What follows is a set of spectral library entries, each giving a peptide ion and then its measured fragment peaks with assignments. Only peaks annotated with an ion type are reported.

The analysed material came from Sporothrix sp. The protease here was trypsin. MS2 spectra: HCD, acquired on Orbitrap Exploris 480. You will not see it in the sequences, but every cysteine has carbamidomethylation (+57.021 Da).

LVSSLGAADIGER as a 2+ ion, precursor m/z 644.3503
175.119 | 694 y1
185.165 | 885 a2
213.160 | 516 b2
369.214 | 908 b4-18
474.270 | 353 y4
788.390 | 999 y8
901.470 | 238 y9
1075.541 | 772 y11
Probability correct: 0.99

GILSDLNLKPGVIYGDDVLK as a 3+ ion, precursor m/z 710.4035
129.102 | 425 y1-18
130.086 | 55 y1-17
136.076 | 109 Imm-Y
143.118 | 999 a2
147.113 | 136 y1
155.081 | 55 internal PG
171.113 | 370 b2
173.129 | 56 internal LS-28
200.139 | 75 internal LN-28
201.123 | 125 internal LS
228.134 | 167 internal LN
242.186 | 97 y2-18
254.150 | 81 internal PGV
260.197 | 123 y2
284.197 | 98 b3
298.140 | 65 internal LSD-18
316.150 | 148 internal LSD
343.161 | 117 internal DLN
359.266 | 47 y3
430.192 | 150 internal SDLN
474.294 | 67 y4
588.319 | 56 y11(2+)
646.341 | 170 y6
652.368 | 78 y12(2+)
809.404 | 247 y7
879.988 | 55 y16(2+)
922.487 | 121 y8
923.499 | 199 y17(2+)
980.042 | 75 y18(2+)
1078.581 | 69 y10
1157.623 | 46 y11-18
1175.632 | 873 y11
1303.727 | 106 y12
Probability correct: 0.99

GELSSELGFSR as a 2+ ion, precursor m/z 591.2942
120.081 | 999 Imm-F
159.078 | 245 a2
175.120 | 347 y1
187.071 | 419 b2
579.324 | 173 y5
795.400 | 304 y7
882.432 | 414 y8
Probability correct: 0.99